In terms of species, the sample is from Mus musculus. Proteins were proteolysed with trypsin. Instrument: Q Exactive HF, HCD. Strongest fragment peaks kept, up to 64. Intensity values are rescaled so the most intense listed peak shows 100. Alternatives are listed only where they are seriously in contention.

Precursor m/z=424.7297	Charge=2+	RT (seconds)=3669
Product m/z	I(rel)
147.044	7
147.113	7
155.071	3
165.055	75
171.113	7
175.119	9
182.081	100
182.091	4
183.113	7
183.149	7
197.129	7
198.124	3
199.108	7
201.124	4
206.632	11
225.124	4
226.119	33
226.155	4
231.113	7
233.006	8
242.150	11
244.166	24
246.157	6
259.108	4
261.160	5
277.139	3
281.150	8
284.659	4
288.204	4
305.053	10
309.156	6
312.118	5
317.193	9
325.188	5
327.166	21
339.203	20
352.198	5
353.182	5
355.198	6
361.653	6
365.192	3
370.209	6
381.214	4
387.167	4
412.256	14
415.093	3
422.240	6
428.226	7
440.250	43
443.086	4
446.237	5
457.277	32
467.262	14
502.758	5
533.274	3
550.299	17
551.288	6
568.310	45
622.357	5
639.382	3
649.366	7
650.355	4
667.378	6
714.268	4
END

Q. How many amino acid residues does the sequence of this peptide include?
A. 7 residues in total.

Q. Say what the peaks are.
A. a2 (171.11), y1 (182.08), b2 (199.11), y2 (281.15), b3-18 (309.16), b3 (327.17), PQI internal (339.20), QIQ internal (370.21), a4 (412.26), b4-18 (422.24), b4 (440.25), PQIQ internal (467.26), b5-18 (550.30), b5-17 (551.29), b5 (568.31), a6 (639.38), b6-18 (649.37), y5 (650.36), b6 (667.38)

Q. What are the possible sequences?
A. TPQIQVY [fairly confident, 95%]

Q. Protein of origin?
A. Beta-2-microglobulin (B2m, P01887), residues 24 to 30.